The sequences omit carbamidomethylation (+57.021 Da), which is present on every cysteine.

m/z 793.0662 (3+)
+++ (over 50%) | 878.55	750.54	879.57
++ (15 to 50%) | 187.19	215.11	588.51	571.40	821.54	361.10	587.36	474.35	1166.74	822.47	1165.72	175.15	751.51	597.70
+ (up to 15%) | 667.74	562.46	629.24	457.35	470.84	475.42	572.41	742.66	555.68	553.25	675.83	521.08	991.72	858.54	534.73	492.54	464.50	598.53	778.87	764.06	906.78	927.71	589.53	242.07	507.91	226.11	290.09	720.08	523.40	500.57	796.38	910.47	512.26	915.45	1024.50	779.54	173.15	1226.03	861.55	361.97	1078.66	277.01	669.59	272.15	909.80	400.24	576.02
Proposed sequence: DVGQGMGPALNTASSLGAYILADR [secure]
Mods: none; Molecular formula: C101H165N29O35S; Calculated mass: 2376.1744 Da; Mass error: +1.0 ppm; Explained intensity: 57%; Cleavages seen: 14 of 23; From protein: Molybdate or tungstate transport (modB, A0A2N9AQE1); Organism: Methylorubrum extorquens
Annotation: {"y1": 175.15, "a2": 187.19, "b2": 215.11, "y2": 290.09, "y3": 361.10, "y3 isotope": 361.97, "b4": 400.24, "b5 or y4-NH3": 457.35, "y4": 474.35, "b12-H2O++": 562.46, "b12++ or b6-NH3": 571.40, "y5": 587.36, "b6": 588.51, "b6 isotope": 589.53, "y13++": 669.59, "y6 or b16++": 750.54, "b17++": 778.87, "b9-NH3": 796.38, "y7": 821.54, "y8-NH3": 861.55, "y8": 878.55, "y8 isotope": 879.57, "y9": 991.72, "y10": 1078.66, "y11": 1165.72}

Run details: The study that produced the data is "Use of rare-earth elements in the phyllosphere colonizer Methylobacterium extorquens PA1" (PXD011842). The biological material was derived from Methylorubrum extorquens PA1. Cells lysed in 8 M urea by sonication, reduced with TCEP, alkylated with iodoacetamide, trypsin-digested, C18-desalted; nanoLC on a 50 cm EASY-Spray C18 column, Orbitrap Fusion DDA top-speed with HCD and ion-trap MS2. Conditions of this sample: strain: PA1; material: bacterial cells. The digest was prepared with trypsin. The peptide ions were fragmented by HCD; the mass spectrometer was Orbitrap Fusion. Fragments were measured at unit resolution, so match them within 0.5 m/z.